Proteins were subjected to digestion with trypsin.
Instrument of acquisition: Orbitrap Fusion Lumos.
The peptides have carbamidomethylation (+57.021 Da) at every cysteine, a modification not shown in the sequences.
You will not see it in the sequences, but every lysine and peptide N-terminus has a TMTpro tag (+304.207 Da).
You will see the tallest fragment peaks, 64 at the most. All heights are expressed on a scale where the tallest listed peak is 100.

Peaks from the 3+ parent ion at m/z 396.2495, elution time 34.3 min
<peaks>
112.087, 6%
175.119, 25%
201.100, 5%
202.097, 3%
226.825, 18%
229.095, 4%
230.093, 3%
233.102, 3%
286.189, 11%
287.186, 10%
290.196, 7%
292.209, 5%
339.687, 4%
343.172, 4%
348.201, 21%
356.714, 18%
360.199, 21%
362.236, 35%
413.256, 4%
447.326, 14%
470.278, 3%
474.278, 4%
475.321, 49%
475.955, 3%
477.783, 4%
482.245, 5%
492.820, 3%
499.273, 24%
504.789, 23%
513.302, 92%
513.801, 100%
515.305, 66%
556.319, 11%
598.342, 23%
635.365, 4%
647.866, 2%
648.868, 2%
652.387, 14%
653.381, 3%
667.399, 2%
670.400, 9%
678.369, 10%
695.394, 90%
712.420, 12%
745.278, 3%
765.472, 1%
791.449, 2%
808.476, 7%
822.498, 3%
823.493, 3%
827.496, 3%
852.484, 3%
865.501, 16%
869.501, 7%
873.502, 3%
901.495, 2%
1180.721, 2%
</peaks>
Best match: GLPVRGQR [0.95]
Chemical formula: C45[13C]7H92N16[15N]2O13
Monoisotopic mass: 1185.7267 Da
Error: -0.0 ppm
Matched intensity: 42%
Bond coverage: 4 of 7
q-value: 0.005
Order taken from the database: P3-R5, G6-Q7
Peak annotations:
  112.09 imm R-NH3
  175.12 y1
  343.17 y3-NH3
  348.20 y6-NH3++
  356.71 y6++
  360.20 y3
  362.24 b1
  413.26 y7++
  447.33 a2
  475.32 b2
  499.27 y4-NH3
  598.34 y5-NH3
  695.39 y6-NH3
  712.42 y6
  808.48 y7-NH3